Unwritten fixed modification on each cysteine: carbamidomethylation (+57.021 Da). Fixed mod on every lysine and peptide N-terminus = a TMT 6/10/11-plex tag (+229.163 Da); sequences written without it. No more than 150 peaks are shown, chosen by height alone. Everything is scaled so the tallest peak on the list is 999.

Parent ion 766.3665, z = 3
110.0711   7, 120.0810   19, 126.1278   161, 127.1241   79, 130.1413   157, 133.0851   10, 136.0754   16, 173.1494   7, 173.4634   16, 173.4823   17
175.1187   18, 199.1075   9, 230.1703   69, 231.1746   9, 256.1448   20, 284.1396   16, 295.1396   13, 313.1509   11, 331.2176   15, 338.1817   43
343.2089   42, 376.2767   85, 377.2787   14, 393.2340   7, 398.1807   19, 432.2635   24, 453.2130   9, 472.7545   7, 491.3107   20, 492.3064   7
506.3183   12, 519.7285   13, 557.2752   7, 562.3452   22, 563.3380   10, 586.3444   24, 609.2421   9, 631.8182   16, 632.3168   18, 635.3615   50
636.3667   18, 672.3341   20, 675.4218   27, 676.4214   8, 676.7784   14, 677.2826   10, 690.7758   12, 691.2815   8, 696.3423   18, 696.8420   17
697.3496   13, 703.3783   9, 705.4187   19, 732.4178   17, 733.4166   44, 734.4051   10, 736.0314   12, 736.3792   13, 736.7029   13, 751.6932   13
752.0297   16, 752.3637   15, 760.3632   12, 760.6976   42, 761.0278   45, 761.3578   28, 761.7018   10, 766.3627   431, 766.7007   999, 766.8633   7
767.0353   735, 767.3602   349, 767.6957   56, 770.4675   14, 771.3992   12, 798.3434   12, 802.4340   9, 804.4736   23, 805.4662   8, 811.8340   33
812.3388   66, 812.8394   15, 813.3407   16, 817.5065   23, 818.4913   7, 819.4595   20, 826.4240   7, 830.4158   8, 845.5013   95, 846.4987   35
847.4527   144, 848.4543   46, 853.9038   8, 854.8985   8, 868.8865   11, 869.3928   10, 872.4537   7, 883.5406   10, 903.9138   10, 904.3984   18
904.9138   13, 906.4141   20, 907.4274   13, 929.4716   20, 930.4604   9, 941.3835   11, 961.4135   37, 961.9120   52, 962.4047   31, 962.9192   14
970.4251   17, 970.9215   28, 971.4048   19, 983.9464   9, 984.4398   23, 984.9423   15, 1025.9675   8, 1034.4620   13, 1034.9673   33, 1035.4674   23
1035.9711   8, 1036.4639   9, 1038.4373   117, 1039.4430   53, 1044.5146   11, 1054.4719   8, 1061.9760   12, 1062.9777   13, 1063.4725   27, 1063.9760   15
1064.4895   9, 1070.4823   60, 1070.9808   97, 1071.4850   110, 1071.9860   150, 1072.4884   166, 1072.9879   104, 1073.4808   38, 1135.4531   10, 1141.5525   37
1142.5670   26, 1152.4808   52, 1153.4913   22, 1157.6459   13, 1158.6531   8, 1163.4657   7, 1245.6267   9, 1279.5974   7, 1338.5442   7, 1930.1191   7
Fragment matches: 376.28 (y1) | 491.31 (y2) | 562.35 (y3) | 675.42 (y4) | 804.47 (y5) | 696.34 (y9^2) | 903.91 (y13^2) | 983.95 (y14^2) | 331.22 (b1) | 906.41 (b6) | 760.36 (precursor-H2O^3) | 760.70 (precursor-NH3^3) | 766.36 (precursor^3) | 136.08 (immonium Y) | 230.17 (intact tag) | 126.13 (tag reporter) | 127.12 (tag reporter) | 130.14 (tag reporter) | 231.17 (intact tag 13C) | 377.28 (y1 13C) | 676.42 (y4 13C) | 696.84 (y9^2 13C) | 697.35 (y9^2 13C2) | 761.03 (precursor-NH3^3 13C) | 761.36 (precursor-NH3^3 13C2) | 766.70 (precursor^3 13C) | 767.04 (precursor^3 13C2)
Candidate: TCTNAEECYIELADK, carrying a sodium ion in place of a proton (+21.982 Da) at an undetermined site
Confidence in the match: 40%
Other candidates: anything else (60%)

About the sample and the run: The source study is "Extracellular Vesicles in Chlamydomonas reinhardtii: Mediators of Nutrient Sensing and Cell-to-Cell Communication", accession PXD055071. The sample analysed here came from Chlamydomonas reinhardtii. The study examines extracellular vesicles released by the green microalga Chlamydomonas reinhardtii at different growth stages and under nitrogen depletion. EV proteomes were compared across logarithmic growth, nitrogen depletion and plateau (stationary) stage cultures, each in triplicate. Conditions of this sample: material: extracellular vesicles from culture medium. The proteins had been digested by trypsin. Acquisition: HCD on Orbitrap Fusion.